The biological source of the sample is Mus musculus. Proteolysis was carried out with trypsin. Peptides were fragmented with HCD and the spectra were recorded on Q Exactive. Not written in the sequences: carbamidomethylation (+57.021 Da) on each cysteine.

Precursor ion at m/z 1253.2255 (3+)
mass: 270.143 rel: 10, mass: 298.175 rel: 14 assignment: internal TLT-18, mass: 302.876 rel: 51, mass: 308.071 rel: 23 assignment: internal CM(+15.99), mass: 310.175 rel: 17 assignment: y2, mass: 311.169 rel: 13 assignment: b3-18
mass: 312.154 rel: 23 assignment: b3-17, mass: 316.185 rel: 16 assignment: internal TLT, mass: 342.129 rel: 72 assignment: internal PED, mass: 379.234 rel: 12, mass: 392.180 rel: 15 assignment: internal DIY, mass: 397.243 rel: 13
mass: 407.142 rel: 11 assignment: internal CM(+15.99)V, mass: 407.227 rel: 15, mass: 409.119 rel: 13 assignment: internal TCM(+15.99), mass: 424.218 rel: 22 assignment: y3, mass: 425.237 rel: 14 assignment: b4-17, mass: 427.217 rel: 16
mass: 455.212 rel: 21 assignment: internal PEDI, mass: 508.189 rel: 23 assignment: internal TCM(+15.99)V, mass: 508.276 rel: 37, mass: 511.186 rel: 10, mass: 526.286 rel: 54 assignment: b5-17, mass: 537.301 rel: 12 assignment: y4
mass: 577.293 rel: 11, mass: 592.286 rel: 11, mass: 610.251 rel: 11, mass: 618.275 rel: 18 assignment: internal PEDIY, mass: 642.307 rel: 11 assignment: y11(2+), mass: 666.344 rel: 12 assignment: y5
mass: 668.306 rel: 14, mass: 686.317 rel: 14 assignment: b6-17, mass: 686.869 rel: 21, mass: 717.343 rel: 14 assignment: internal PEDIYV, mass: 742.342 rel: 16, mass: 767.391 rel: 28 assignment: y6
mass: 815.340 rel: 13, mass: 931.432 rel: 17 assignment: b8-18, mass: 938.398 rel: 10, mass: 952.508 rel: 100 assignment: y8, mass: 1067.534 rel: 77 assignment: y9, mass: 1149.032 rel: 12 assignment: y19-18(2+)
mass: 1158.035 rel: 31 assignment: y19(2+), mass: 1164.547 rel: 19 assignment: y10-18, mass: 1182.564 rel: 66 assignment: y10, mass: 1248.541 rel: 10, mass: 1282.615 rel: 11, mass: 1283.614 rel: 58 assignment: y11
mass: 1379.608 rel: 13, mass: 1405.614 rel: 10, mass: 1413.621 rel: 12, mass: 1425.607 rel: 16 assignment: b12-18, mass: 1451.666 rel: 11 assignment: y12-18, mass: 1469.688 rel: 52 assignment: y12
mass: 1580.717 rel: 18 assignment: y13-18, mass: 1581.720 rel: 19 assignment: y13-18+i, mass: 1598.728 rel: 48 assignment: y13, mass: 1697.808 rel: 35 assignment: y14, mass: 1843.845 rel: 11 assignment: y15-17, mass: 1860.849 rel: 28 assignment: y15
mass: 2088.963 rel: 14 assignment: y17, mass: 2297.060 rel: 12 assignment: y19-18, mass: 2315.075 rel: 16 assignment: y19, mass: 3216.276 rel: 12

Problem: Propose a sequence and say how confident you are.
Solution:
1. QVTLTCM(+15.99)VTDFMPEDIYVEWTN(+0.98)N(+0.98)GKTELNYK [highly likely]
2. QVTLTCMVTDFM(+15.99)PEDIYVEWTN(+0.98)N(+0.98)GKTELNYK [less likely]

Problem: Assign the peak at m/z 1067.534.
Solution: The ion at m/z 1067.534 is y9, corresponding to the last 9 residues (NGKTELNYK), charge 1+.

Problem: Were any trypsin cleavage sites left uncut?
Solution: 1; cleavage was missed after K25.

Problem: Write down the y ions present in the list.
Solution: y2, y3, y4, y5, y6, y8, y9, y10, y11, y12, y13, y14, y15, y17 and y19.